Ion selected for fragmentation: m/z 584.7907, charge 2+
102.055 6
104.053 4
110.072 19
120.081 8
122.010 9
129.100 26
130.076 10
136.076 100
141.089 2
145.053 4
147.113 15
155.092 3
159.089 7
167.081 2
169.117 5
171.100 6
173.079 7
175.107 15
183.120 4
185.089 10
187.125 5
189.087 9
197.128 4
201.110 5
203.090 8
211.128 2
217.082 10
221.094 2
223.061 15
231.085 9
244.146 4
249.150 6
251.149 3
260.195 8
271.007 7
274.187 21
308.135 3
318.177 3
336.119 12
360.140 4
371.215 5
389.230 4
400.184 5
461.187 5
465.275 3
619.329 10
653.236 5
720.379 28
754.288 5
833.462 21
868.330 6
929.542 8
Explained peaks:
y(1): 147.113
y(2): 260.195
y(5): 619.329
y(6): 720.379
y(7): 833.462
b(3): 336.119
int(TEE): 360.140
int(TTEE): 461.187
E immonium: 102.055
Y immonium: 136.076
Sequences that fit:
1) DGYLTTEELK: confident
Theoretical neutral mass: 1167.5659 Da
Bond coverage: 5 of 9
Species: Gallus gallus

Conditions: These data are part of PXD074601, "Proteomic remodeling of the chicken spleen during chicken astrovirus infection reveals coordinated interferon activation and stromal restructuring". The sample derives from Gallus gallus. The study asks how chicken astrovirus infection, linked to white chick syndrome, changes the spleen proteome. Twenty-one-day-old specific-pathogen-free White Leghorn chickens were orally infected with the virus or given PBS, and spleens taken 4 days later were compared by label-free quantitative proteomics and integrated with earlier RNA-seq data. Sample conditions: strain: specific-pathogen-free White Leghorn; material: spleen; time: 4 days post-infection. Protein cleavage by trypsin. Acquisition was done on Q Exactive.